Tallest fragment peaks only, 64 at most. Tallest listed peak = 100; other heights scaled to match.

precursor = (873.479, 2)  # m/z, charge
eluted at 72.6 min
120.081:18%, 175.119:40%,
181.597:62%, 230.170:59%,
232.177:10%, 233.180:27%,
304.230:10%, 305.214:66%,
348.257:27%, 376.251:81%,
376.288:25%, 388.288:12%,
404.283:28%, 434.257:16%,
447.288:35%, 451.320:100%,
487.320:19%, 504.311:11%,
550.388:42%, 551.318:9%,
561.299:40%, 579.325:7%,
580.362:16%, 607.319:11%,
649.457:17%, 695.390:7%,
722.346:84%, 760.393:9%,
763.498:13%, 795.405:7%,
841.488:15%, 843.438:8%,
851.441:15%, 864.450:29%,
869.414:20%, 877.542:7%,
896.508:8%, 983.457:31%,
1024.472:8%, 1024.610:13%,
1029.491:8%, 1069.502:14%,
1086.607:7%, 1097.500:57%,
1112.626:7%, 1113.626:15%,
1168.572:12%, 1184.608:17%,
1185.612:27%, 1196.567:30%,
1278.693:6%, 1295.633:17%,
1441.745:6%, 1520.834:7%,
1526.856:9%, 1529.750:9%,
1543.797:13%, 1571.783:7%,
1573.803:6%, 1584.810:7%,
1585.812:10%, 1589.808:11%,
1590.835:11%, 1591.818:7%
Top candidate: [TMTpro]-AAGCDFNNVVK[TMTpro]
P(correct): 99%
Mods: a TMTpro tag on the N-terminus and a TMTpro tag on K11
Chemical formula: C64[13C]14H126N16[15N]4O22S
Calculated monoisotopic mass: 1744.9427 Da
Cleavages seen: 10 of 10
Protein: 2-iminobutanoate/2-iminopropanoate deaminase (Rida, P52760)
Location: 68-78
Species: Mus musculus
Precursor neutral mass: 1744.943 Da
Order not shown by the fragments: none
Assignments:
120.081 F immonium
305.214 intact tag
348.257 a1
376.251 b1
447.288 b2
451.320 y1
504.311 b3
550.388 y2
579.325 a4
607.319 b4
649.457 y3
722.346 b5
763.498 y4
869.414 b6
877.542 y5
983.457 b7
1024.610 y6
1069.502 a8
1097.500 b8
1168.572 a9
1196.567 b9
1295.633 b10

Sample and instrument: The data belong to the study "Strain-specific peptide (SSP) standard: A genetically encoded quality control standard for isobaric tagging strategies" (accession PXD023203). Taxon: Mus musculus. Cleaved with trypsin. Instrument = Orbitrap Eclipse; fragmentation = HCD.